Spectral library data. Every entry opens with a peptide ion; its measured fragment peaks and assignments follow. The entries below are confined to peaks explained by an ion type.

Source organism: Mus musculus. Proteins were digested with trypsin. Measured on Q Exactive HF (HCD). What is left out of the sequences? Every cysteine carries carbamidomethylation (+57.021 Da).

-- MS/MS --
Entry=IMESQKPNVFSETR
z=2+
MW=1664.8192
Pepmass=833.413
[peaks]
175.118 19 <y1>
216.099 10 <int. SQ>
217.137 29 <a2>
245.131 19 <b2>
276.166 22 <y2>
374.172 6 <b3>
639.311 6 <y5>
949.466 100 <y8>
1077.567 8 <y9>
1421.704 5 <y12>
P(correct): 0.99

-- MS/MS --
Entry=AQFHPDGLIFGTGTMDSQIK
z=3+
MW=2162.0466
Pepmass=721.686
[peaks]
120.081 100 <imm. F>
129.102 49 <y1-H2O>
130.086 19 <y1-NH3>
147.112 29 <y1>
242.185 8 <y2-H2O>
260.195 15 <y2>
363.166 10 <int. FGTG>
475.285 14 <y4>
484.228 14 <b4>
590.312 12 <y5>
753.330 10 <b7>
822.398 12 <y7>
838.415 12 <a8>
866.415 42 <b8>
879.418 14 <y8>
979.500 32 <b9>
1019.484 12 <y10-H2O>
1037.486 15 <y10>
1166.550 4 <b11-NH3>
1184.561 5 <y11>
P(correct): 0.99